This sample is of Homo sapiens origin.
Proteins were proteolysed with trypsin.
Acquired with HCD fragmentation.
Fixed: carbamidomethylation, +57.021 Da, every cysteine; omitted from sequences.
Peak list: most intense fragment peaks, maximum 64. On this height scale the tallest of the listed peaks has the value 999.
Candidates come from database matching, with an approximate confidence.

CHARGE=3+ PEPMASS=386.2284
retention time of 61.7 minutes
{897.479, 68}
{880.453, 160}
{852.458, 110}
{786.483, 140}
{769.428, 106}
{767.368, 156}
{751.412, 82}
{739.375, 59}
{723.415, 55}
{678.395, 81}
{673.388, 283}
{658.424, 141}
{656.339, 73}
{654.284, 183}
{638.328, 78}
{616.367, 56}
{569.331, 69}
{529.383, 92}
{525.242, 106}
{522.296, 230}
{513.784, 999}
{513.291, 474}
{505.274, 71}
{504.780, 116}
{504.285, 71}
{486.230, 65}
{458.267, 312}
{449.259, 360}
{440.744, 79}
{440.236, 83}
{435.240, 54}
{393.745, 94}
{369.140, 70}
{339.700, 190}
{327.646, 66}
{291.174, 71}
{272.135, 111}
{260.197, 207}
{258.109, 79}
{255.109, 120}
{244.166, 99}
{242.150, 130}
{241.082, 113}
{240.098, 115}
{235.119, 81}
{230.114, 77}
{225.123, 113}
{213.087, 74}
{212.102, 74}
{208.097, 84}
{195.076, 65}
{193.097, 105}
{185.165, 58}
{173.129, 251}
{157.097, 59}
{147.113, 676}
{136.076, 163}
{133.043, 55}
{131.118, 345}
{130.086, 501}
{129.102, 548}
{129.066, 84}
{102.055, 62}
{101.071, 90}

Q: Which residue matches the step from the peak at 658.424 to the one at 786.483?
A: Gap: 128.059 | Match: glutamine (Q) | Residue mass: 128.059

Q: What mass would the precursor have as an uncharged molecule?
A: Taking the proton mass 1.00728 off the m/z and then multiplying by 3 gives 1155.663 Da.

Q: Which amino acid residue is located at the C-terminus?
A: K (lysine).

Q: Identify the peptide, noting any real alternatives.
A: LQEQERLLK (confident, 99%)

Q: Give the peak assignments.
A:
513.784 y8-NH3 2+
147.113 y1
129.102 y1-H2O
130.086 y1-NH3
513.291 y8-H2O 2+
449.259 y7-H2O 2+
458.267 y7 2+
522.296 y8 2+
260.197 y2
880.453 b7-NH3
767.368 b6-NH3
658.424 y5
786.483 y6
242.150 b2
240.098 int. QE-H2O
225.123 b2-NH3
393.745 y6 2+
529.383 y4
101.071 Q immonium
440.236 b7-H2O 2+
258.109 int. QE
230.114 int. QE-CO
897.479 b7
102.055 E immonium